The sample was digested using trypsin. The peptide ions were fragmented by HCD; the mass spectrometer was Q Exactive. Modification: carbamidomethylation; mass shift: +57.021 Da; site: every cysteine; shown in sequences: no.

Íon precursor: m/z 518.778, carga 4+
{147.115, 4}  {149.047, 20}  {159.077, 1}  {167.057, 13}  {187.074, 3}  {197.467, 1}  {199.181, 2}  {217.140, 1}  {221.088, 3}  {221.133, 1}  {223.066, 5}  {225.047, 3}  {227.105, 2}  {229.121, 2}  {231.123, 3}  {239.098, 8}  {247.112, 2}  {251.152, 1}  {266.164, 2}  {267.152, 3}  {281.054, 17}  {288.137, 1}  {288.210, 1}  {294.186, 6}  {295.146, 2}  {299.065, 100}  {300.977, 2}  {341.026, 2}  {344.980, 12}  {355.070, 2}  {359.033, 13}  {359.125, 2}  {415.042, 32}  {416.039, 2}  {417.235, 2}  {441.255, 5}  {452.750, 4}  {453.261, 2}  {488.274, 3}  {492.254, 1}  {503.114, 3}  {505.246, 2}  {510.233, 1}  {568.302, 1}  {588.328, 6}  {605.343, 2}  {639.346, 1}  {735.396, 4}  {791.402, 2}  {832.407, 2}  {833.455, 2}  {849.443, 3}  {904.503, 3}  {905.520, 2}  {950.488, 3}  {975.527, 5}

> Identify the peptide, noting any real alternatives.
KHPELIDAAFTNFFFFK (very high)

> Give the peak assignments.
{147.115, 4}[y1]  {149.047, 20}[n/a]  {159.077, 1}[n/a]  {167.057, 13}[n/a]  {187.074, 3}[n/a]  {197.467, 1}[n/a]  {199.181, 2}[n/a]  {217.140, 1}[n/a]  {221.088, 3}[n/a]  {221.133, 1}[y3 2+]  {223.066, 5}[n/a]  {225.047, 3}[n/a]  {227.105, 2}[n/a]  {229.121, 2}[n/a]  {231.123, 3}[n/a]  {239.098, 8}[n/a]  {247.112, 2}[n/a]  {251.152, 1}[n/a]  {266.164, 2}[b2]  {267.152, 3}[n/a]  {281.054, 17}[n/a]  {288.137, 1}[n/a]  {288.210, 1}[n/a]  {294.186, 6}[y2]  {295.146, 2}[n/a]  {299.065, 100}[n/a]  {300.977, 2}[n/a]  {341.026, 2}[n/a]  {344.980, 12}[n/a]  {355.070, 2}[n/a]  {359.033, 13}[n/a]  {359.125, 2}[n/a]  {415.042, 32}[n/a]  {416.039, 2}[n/a]  {417.235, 2}[b7 2+]  {441.255, 5}[y3]  {452.750, 4}[b8 2+]  {453.261, 2}[n/a]  {488.274, 3}[b9 2+]  {492.254, 1}[b4]  {503.114, 3}[n/a]  {505.246, 2}[n/a]  {510.233, 1}[n/a]  {568.302, 1}[n/a]  {588.328, 6}[y4]  {605.343, 2}[b5]  {639.346, 1}[n/a]  {735.396, 4}[y5]  {791.402, 2}[n/a]  {832.407, 2}[y6-NH3]  {833.455, 2}[b7]  {849.443, 3}[y6]  {904.503, 3}[b8]  {905.520, 2}[n/a]  {950.488, 3}[y7]  {975.527, 5}[b9]

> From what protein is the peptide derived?
Protein O-glucosyltransferase 2 (POGLUT2, Q6UW63), residues 325 to 341.